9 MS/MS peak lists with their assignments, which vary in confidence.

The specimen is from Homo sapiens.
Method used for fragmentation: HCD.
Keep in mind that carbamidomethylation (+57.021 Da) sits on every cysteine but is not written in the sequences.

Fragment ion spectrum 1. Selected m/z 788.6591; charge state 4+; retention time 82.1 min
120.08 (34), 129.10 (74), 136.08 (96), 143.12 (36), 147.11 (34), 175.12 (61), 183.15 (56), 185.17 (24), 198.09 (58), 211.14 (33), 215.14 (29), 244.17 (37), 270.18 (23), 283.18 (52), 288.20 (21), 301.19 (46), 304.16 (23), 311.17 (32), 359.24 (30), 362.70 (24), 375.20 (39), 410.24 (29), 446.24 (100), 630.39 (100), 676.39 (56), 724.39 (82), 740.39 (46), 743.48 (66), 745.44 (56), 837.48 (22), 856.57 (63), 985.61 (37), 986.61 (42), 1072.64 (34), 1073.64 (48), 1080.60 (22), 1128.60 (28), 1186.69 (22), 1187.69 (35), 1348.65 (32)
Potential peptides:
#1 AQALELAHM(ox)LYYRSTSNNSELLSALALR (90%)
Formula: C137H223N39O44S
Calculated mass: 3150.6132 Da
Precursor mass error: -1.9 ppm
Bond coverage: 10 of 27
Peak annotations: 136.08 (immonium Y); 175.12 (y1); 288.20 (y2); 359.24 (y3); 630.39 (y6); 724.39 (y19^3); 743.48 (y7); 856.57 (y8); 985.61 (y9); 986.61 (y9 iso1); 1072.64 (y10); 1186.69 (y11)

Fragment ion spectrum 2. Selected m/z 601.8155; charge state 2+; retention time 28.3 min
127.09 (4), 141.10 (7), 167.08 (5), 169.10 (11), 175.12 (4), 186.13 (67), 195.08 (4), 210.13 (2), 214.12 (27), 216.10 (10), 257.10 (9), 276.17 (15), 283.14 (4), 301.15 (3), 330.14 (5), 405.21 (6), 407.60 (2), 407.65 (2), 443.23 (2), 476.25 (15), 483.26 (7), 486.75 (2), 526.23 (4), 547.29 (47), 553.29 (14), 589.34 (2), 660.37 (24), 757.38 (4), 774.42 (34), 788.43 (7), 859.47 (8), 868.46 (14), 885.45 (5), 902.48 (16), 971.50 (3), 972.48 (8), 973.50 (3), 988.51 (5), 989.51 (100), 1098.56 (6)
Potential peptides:
#1 NVSQNIAAETR (99%)
Formula: C48H83N17O19
Calculated mass: 1201.6051 Da
Precursor mass error: +9.4 ppm
Bond coverage: 9 of 10
Peak annotations: 175.12 (y1); 186.13 (a2); 214.12 (b2); 216.10 (internal SQ); 276.17 (y2); 283.14 (b3-H2O); 301.15 (b3); 330.14 (internal SQN); 405.21 (y3); 443.23 (y8-NH3^2); 476.25 (y4); 486.75 (y9-NH3^2); 526.23 (b5-NH3); 547.29 (y5); 660.37 (y6); 757.38 (y7-NH3); 774.42 (y7); 885.45 (y8-NH3); 902.48 (y8); 971.50 (y9-H2O); 972.48 (y9-NH3); 989.51 (y9)

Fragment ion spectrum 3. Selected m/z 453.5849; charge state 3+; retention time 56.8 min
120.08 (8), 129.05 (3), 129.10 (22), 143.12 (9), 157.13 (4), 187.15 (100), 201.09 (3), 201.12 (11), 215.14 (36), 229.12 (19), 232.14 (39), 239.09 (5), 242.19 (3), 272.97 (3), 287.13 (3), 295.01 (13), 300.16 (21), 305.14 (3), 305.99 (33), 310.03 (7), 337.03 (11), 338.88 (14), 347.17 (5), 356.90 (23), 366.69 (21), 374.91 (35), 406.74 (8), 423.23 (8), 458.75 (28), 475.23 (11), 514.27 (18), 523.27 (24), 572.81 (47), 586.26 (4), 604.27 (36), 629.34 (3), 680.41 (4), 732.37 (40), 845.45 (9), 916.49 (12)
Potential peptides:
#1 TLVEAIKEQDGR (99%)
Formula: C57H99N17O21
Calculated mass: 1357.7201 Da
Precursor mass error: +9.4 ppm
Bond coverage: 10 of 11
Peak annotations: 187.15 (a2); 201.09 (internal EA); 201.12 (internal VE-CO); 215.14 (b2); 229.12 (internal VE); 232.14 (y2); 242.19 (internal IK); 300.16 (internal VEA); 347.17 (y3); 366.69 (y6^2); 423.23 (y7^2); 458.75 (y8^2); 475.23 (y4); 514.27 (y9-H2O^2); 523.27 (y9^2); 572.81 (y10^2); 586.26 (y5-H2O); 604.27 (y5); 629.34 (y11^2); 732.37 (y6); 845.45 (y7); 916.49 (y8)

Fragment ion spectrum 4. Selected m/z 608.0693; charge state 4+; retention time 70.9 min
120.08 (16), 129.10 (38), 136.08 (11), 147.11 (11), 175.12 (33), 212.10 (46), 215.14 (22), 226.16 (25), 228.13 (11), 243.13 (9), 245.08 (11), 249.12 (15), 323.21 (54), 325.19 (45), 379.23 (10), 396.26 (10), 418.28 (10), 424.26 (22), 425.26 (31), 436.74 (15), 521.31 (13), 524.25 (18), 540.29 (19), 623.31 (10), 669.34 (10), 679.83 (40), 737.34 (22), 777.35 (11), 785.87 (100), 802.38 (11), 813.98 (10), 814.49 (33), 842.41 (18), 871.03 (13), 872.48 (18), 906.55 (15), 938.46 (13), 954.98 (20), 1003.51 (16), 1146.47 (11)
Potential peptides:
#1 PNLVPPKIPDGERVDFDDIHR (99%)
Formula: C108H169N31O33
Calculated mass: 2428.2499 Da
Precursor mass error: -0.7 ppm
Bond coverage: 12 of 20
Peak annotations: 120.08 (immonium F); 175.12 (y1); 212.10 (b2); 226.16 (internal PK); 228.13 (internal NL); 323.21 (internal PPK); 325.19 (b3); 396.26 (a4); 424.26 (b4); 425.26 (y3); 521.31 (b5); 524.25 (y13^3); 540.29 (y4); 669.34 (y17^3); 679.83 (y11^2); 737.34 (y12^2); 777.35 (y13-NH3^2); 785.87 (y13^2); 802.38 (y6); 842.41 (y14^2); 954.98 (y16^2); 1003.51 (y17^2)

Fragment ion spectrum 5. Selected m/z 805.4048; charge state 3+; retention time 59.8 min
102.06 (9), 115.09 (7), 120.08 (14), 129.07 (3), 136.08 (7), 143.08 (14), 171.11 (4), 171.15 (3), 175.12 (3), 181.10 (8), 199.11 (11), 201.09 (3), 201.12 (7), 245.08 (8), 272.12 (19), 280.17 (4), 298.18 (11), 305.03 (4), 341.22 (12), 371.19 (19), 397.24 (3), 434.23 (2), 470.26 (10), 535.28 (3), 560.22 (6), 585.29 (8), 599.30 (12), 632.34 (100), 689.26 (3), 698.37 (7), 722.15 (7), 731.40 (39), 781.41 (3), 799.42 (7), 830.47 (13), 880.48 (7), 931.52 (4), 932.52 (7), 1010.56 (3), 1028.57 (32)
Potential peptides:
#1 AAEVVDLTVDEDEPTVVPTTSAR (99%)
Formula: C102H168N26O41
Calculated mass: 2413.1860 Da
Precursor mass error: +2.7 ppm
Bond coverage: 15 of 22
Peak annotations: 102.06 (immonium E); 115.09 (a2); 143.08 (b2); 171.11 (internal PT-CO); 175.12 (y1); 181.10 (internal PT-H2O); 199.11 (internal PT); 201.09 (internal AE); 201.12 (internal TV); 245.08 (internal DE); 272.12 (b3); 280.17 (internal PTV-H2O); 298.18 (internal PTV); 371.19 (b4); 397.24 (internal PTVV); 434.23 (y4); 470.26 (b5); 535.28 (y5); 585.29 (b6); 632.34 (y6); 698.37 (b7); 731.40 (y7); 781.41 (b8-H2O); 799.42 (b8); 830.47 (y8); 880.48 (b9-H2O); 931.52 (y9); 1010.56 (y10-H2O); 1028.57 (y10)

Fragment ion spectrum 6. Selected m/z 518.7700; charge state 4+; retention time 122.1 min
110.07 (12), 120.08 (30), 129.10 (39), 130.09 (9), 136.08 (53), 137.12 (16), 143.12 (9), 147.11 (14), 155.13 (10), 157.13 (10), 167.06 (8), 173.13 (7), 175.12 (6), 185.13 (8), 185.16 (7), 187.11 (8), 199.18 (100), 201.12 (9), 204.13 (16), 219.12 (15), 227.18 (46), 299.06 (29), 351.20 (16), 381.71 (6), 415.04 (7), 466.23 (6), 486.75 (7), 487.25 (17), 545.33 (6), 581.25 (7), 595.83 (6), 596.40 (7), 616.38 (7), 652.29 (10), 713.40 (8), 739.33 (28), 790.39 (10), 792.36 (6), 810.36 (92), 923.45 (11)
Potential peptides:
#1 NAVARSHDGKLLASADDFGK (90%)
Formula: C88H142N28O30
Calculated mass: 2071.0447 Da
Precursor mass error: +3.0 ppm
Bond coverage: 9 of 19
Peak annotations: 110.07 (immonium H); 120.08 (immonium F); 129.10 (y1-H2O); 130.09 (y1-NH3); 147.11 (y1); 187.11 (y2-NH3); 204.13 (y2); 351.20 (y3); 466.23 (y4); 581.25 (y5); 652.29 (y6); 739.33 (y7); 792.36 (y8-H2O); 810.36 (y8); 923.45 (y9)

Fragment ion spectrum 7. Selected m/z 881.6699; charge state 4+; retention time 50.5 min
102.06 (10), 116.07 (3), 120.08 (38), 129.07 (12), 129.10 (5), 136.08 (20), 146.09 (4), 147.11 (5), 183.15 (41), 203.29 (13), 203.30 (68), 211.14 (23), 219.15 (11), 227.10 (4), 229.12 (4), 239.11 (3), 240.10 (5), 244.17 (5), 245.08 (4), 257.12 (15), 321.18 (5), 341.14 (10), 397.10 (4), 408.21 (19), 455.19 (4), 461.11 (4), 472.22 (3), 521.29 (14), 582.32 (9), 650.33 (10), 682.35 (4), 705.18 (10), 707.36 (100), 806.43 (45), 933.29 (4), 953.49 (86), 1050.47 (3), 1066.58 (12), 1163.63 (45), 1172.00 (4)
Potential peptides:
#1 ELEPWQKKVEETQDEDDDELIFVGEISSSK at M+1 (65%)
#2 ELEPWQKKVEETQ(deam)DEDDDELIFVGEISSSK (15%)
#3 ELEPWQ(deam)KKVEETQDEDDDELIFVGEISSSK (10%)
Peak annotations (first sequence): 102.06 (a1); 120.08 (immonium F); 129.10 (y1-H2O); 147.11 (y1); 227.10 (internal EP); 229.12 (internal VE); 245.08 (internal DE); 321.18 (y3); 408.21 (y4); 521.29 (y5); 650.33 (y6); 707.36 (y7); 806.43 (y8); 953.49 (y9); 1050.47 (b17^2); 1066.58 (y10)

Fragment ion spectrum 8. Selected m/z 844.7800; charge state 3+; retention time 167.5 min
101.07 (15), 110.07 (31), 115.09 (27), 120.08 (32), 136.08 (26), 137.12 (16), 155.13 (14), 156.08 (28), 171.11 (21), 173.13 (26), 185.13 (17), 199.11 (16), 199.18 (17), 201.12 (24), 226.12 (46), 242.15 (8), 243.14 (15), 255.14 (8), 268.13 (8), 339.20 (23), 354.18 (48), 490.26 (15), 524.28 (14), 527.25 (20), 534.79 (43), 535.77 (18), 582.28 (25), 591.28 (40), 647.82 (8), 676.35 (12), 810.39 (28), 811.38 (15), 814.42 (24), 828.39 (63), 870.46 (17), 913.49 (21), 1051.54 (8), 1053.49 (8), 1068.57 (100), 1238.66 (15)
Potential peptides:
#1 QPIPASSM(ox)PQQIGIPTSSLTQVVH (85%)
#2 PQIPASSM(ox)PQQIGIPTSSLTQVVH (5%)
Formula: C110H182N30O36S
Calculated mass: 2531.3054 Da
Precursor mass error: +5.0 ppm
Bond coverage: 8 of 23
Peak annotations (first sequence): 101.07 (a1); 110.07 (immonium H); 156.08 (y1); 171.11 (internal IG); 173.13 (internal SL-CO); 199.11 (internal PT); 201.12 (internal SL); 226.12 (b2); 242.15 (internal QI); 255.14 (y2); 339.20 (b3); 354.18 (internal PQQ); 490.26 (b5-NH3); 524.28 (internal PQQIG); 534.79 (y10^2); 828.39 (b8); 870.46 (y8); 1051.54 (y10-NH3); 1068.57 (y10); 1238.66 (y12)

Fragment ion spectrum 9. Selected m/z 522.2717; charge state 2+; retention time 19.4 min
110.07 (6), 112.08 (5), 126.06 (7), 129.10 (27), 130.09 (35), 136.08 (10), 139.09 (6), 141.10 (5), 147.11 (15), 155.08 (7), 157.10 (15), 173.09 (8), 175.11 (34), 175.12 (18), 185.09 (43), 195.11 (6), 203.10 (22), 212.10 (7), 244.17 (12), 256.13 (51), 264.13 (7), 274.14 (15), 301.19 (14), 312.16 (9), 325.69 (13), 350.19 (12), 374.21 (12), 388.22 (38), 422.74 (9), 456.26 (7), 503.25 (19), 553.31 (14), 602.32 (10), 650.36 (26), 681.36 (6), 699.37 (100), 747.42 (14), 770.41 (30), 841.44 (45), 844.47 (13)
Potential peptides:
#1 TTAAPVDSGPK (99%)
Formula: C44H74N12O17
Calculated mass: 1042.5295 Da
Precursor mass error: -0.6 ppm
Bond coverage: 9 of 10
Peak annotations: 129.10 (y1-H2O); 130.09 (y1-NH3); 147.11 (y1); 155.08 (internal GP); 173.09 (internal TA); 175.11 (a2); 185.09 (b2-H2O); 203.10 (b2); 244.17 (y2); 256.13 (b3-H2O); 274.14 (b3); 301.19 (y3); 312.16 (internal PVD); 350.19 (y7^2); 388.22 (y4); 503.25 (y5); 602.32 (y6); 681.36 (y7-H2O); 699.37 (y7); 770.41 (y8); 841.44 (y9)